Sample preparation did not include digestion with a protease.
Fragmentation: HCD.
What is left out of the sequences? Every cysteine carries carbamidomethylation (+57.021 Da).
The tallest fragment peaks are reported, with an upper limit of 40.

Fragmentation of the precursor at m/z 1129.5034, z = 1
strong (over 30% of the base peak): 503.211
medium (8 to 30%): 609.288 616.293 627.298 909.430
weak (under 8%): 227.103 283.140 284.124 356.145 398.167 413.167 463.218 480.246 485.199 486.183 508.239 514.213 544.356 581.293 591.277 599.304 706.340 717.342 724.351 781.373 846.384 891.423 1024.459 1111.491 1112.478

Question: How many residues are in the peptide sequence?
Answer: Residues: 11.

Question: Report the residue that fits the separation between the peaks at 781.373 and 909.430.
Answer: Peak-to-peak difference 128.057; matches glutamine (Q), residue mass 128.059.

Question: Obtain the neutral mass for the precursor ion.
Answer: Taking the proton mass 1.00728 off the m/z and then multiplying by 1 gives 1128.496 Da.

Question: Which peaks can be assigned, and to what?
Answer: 227.103 -> internal-PE, 283.140 -> internal-PGQ, 284.124 -> b3, 356.145 -> internal-PEE, 398.167 -> internal-PGQD, 413.167 -> b4, 485.199 -> y5-H2O, 486.183 -> y5-NH3, 503.211 -> y5, 514.213 -> b5, 599.304 -> a6, 609.288 -> b6-H2O, 616.293 -> y6, 627.298 -> b6, 706.340 -> b7-H2O, 717.342 -> y7, 724.351 -> b7, 781.373 -> b8, 846.384 -> y8, 891.423 -> b9-H2O, 909.430 -> b9, 1024.459 -> b10, 1111.491 -> precursor-H2O, 1112.478 -> precursor-NH3

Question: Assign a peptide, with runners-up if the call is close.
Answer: GPEETLPGQDS
Match probability: 0.99

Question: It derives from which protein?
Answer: Mitochondrial disaggregase (CLPB, Q9H078), residues 93 to 103.